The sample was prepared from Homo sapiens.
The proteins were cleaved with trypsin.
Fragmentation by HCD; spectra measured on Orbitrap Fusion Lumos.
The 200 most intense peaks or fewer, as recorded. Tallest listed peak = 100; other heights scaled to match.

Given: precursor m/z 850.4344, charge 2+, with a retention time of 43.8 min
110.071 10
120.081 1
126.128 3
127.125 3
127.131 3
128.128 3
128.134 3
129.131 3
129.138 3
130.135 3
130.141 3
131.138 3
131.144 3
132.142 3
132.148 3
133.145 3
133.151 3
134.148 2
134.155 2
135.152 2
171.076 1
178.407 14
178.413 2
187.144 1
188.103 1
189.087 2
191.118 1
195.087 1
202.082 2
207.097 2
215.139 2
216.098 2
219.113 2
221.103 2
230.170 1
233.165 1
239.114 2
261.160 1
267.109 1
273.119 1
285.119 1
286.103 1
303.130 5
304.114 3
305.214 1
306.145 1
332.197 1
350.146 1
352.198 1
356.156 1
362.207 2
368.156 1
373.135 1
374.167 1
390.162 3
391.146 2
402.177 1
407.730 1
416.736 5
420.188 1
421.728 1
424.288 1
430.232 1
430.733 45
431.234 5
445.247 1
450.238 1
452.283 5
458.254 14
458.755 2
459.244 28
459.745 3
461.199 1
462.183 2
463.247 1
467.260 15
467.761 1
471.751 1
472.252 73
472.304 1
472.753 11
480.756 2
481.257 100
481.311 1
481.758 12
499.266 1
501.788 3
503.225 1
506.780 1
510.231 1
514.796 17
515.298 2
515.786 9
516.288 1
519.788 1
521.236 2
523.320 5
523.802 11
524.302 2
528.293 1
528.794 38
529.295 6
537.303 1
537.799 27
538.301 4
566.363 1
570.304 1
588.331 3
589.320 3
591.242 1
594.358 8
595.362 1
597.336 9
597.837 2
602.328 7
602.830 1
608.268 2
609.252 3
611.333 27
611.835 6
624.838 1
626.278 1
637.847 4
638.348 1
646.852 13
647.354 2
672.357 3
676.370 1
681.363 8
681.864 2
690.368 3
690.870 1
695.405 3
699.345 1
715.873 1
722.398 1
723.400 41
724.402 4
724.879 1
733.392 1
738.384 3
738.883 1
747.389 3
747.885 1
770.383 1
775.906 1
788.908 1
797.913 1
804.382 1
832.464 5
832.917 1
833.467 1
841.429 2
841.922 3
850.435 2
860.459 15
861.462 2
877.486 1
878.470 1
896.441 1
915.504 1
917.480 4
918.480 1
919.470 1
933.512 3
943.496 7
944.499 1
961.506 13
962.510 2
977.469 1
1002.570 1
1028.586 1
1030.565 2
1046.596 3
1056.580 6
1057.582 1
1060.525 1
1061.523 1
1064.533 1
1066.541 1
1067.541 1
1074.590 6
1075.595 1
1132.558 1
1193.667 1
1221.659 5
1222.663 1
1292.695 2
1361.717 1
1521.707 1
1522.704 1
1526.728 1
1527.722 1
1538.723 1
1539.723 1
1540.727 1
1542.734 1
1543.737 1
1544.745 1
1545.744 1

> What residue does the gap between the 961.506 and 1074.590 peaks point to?
The two peaks differ by 113.084; this matches leucine or isoleucine (L/I), residue mass 113.084.

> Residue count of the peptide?
Its length is 13 residues.

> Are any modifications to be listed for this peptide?
Yes. To report: a TMTpro tag on the N-terminus.

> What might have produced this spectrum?
[TMTpro]-FAAEHTIFASNTS
Confidence: 0.99

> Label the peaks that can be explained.
| m/z | ion |
|---|---|
| 207.097 | y2+ |
| 626.278 | y6+ |
| 977.469 | y9+ |
| 452.283 | b1+ |
| 523.320 | b2+ |
| 594.358 | b3+ |
| 723.400 | b4+ |
| 860.459 | b5+ |
| 961.506 | b6+ |
| 481.257 | b6++ |
| 1074.590 | b7+ |
| 537.799 | b7++ |
| 1221.659 | b8+ |
| 611.333 | b8++ |
| 1292.695 | b9+ |
| 646.852 | b9++ |
| 690.368 | b10++ |
| 747.389 | b11++ |
| 797.913 | b12++ |
| 189.087 | y2-H2O+ |
| 303.130 | y3-H2O+ |
| 304.114 | y3-NH3+ |
| 390.162 | y4-H2O+ |
| 391.146 | y4-NH3+ |
| 461.199 | y5-H2O+ |
| 462.183 | y5-NH3+ |
| 608.268 | y6-H2O+ |
| 609.252 | y6-NH3+ |
| 943.496 | b6-H2O+ |
| 472.252 | b6-H2O++ |
| 1056.580 | b7-H2O+ |
| 528.794 | b7-H2O++ |
| 602.328 | b8-H2O++ |
| 637.847 | b9-H2O++ |
| 1361.717 | b10-H2O+ |
| 681.363 | b10-H2O++ |
| 738.384 | b11-H2O++ |
| 788.908 | b12-H2O++ |
| 424.288 | a1+ |
| 566.363 | a3+ |
| 695.405 | a4+ |
| 832.464 | a5+ |
| 933.512 | a6+ |
| 1046.596 | a7+ |
| 1193.667 | a8+ |
| 841.429 | precursor-H2O++ |
| 841.922 | precursor-NH3++ |
| 850.435 | precursor++ |
| 187.144 | int(TI-CO) |
| 188.103 | int(NT-CO) |
| 191.118 | int(FA-CO) |
| 202.082 | int(SN) |
| 215.139 | int(TI) |
| 216.098 | int(NT) |
| 219.113 | int(FA) |
| 221.103 | int(HT-H2O) |
| 233.165 | int(IF-CO) |
| 239.114 | int(HT) |
| 261.160 | int(IF) |
| 267.109 | int(EH) |
| 273.119 | int(ASN) |
| 306.145 | int(FAS) |
| 332.197 | int(IFA) |
| 350.146 | int(EHT-H2O) |
| 352.198 | int(HTI) |
| 362.207 | int(TIF) |
| 368.156 | int(EHT) |
| 374.167 | int(ASNT) |
| 420.188 | int(FASN) |
| 499.266 | int(HTIF) |
| 110.071 | H immonium |
| 120.081 | F immonium |
| 305.214 | cleaved tag |
| 126.128 | reporter ion |
| 127.125 | reporter ion |
| 127.131 | reporter ion |
| 128.128 | reporter ion |
| 128.134 | reporter ion |
| 129.131 | reporter ion |
| 129.138 | reporter ion |
| 130.135 | reporter ion |
| 130.141 | reporter ion |
| 131.138 | reporter ion |
| 131.144 | reporter ion |
| 132.142 | reporter ion |
| 132.148 | reporter ion |
| 133.145 | reporter ion |
| 133.151 | reporter ion |
| 134.148 | reporter ion |
| 134.155 | reporter ion |
| 135.152 | reporter ion |
| 472.753 | b6-H2O++ 13C |
| 481.758 | b6++ 13C |
| 529.295 | b7-H2O++ 13C |
| 538.301 | b7++ 13C |
| 595.362 | b3+ 13C |
| 602.830 | b8-H2O++ 13C |
| 611.835 | b8++ 13C |
| 638.348 | b9-H2O++ 13C |
| 647.354 | b9++ 13C |
| 681.864 | b10-H2O++ 13C |
| 690.870 | b10++ 13C |
| 724.402 | b4+ 13C |
| 738.883 | b11-H2O++ 13C |
| 747.885 | b11++ 13C |
| 833.467 | a5+ 13C |
| 861.462 | b5+ 13C |
| 944.499 | b6-H2O+ 13C |
| 962.510 | b6+ 13C |
| 1057.582 | b7-H2O+ 13C |
| 1075.595 | b7+ 13C |
| 1222.663 | b8+ 13C |

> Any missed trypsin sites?
Missed cleavages: none.

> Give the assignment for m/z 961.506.
The ion b6+ accounts for m/z 961.506: the first 6 residues (FAAEHT), charge 1+.